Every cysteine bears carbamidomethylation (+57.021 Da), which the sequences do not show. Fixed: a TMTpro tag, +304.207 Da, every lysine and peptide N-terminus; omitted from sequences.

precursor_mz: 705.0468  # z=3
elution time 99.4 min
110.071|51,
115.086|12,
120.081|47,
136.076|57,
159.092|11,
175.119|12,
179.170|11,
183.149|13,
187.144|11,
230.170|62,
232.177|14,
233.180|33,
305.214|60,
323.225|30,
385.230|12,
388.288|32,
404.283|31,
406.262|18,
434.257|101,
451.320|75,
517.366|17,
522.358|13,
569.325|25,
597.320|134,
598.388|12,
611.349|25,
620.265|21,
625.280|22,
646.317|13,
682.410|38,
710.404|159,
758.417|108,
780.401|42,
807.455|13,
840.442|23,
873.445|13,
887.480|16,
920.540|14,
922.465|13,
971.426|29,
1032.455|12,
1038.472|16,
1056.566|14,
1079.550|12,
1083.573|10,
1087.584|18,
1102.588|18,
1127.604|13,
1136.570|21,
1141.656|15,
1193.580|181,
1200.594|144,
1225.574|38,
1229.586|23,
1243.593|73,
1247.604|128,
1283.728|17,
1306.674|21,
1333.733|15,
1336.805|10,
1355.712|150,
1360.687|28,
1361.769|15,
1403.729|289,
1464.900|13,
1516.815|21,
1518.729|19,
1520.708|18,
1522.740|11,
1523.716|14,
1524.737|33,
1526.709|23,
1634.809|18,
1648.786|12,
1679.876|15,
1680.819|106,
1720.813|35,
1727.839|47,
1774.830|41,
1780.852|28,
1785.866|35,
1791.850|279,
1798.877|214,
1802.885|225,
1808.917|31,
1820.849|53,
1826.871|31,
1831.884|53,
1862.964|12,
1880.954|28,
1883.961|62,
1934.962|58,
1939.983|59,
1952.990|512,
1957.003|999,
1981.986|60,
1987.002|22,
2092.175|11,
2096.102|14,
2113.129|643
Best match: EYLPIGGLADFCK and a sodium ion in place of a proton (+21.982 Da), position not fixed by the fragments - good, 90%
Ions assigned: imm(F) = 120.08, imm(Y) = 136.08, tag ion = 305.21, a1 = 406.26, b1 = 434.26, y1 = 451.32, a2 = 569.33, b2 = 597.32, y2 = 611.35, a3 = 682.41, b3 = 710.40, y3 = 758.42, b4 = 807.46, y12(2+) = 840.44, b5 = 920.54, y6 = 1079.55, y7 = 1136.57, y9 = 1306.67, b10 = 1355.71, y10 = 1403.73, y11 = 1516.82, y12 = 1679.88, precursor = 2113.13

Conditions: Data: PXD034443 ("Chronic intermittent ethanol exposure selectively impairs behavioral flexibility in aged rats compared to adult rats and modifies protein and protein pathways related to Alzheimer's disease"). The sample is from Rattus norvegicus. The peptides result from digestion with trypsin. The peptides were measured on Q Exactive HF.